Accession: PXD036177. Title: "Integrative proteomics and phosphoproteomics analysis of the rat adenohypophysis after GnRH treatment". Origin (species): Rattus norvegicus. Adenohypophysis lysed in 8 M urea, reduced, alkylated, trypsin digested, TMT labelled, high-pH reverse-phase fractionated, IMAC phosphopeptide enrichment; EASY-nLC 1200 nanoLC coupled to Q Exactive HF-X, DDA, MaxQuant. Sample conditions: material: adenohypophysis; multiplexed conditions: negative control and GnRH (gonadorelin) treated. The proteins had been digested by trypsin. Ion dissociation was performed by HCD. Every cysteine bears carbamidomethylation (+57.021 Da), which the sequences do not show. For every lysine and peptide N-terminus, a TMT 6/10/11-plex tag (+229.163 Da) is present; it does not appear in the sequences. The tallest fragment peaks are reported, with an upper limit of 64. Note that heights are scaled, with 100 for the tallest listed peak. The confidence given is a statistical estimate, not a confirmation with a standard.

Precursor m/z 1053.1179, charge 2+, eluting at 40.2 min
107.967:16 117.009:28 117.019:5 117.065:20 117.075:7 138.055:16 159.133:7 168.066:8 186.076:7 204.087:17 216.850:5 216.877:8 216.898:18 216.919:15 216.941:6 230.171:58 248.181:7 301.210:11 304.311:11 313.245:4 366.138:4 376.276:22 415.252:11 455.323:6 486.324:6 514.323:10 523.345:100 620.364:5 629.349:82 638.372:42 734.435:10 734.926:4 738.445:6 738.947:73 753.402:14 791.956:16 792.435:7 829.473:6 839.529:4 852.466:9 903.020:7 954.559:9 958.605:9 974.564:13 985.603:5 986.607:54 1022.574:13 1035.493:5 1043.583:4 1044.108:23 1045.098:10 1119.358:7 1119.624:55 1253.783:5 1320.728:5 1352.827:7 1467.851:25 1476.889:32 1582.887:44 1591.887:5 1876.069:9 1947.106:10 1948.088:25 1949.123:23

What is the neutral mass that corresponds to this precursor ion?
With 1.00728 as the proton mass, (m/z − 1.00728) × 2 = 2104.221 Da.

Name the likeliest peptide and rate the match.
ANVDKPGLVDDFK
Match confidence: 99%

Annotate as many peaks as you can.
230.171 whole tag | 301.210 b1 | 376.276 y1 | 415.252 b2 | 455.323 int KP | 486.324 a3 | 514.323 b3 | 523.345 y2 | 620.364 y3-H2O | 629.349 b4 | 638.372 y3 | 734.435 b10 2+ | 738.947 y9 2+ | 753.402 y4 | 791.956 b11 2+ | 852.466 y5 | 903.020 y12 2+ | 986.607 b5 | 1022.574 y7 | 1044.108 p-H2O 2+ | 1119.624 y8 | 1352.827 b9 | 1467.851 b10 | 1476.889 y9 | 1582.887 b11

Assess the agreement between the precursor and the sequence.
The expected m/z is 1053.1141, making the error +3.6 ppm.

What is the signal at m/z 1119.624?
You are looking at y8 at m/z 1119.624, which corresponds to the last 8 residues (PGLVDDFK), charge 1+.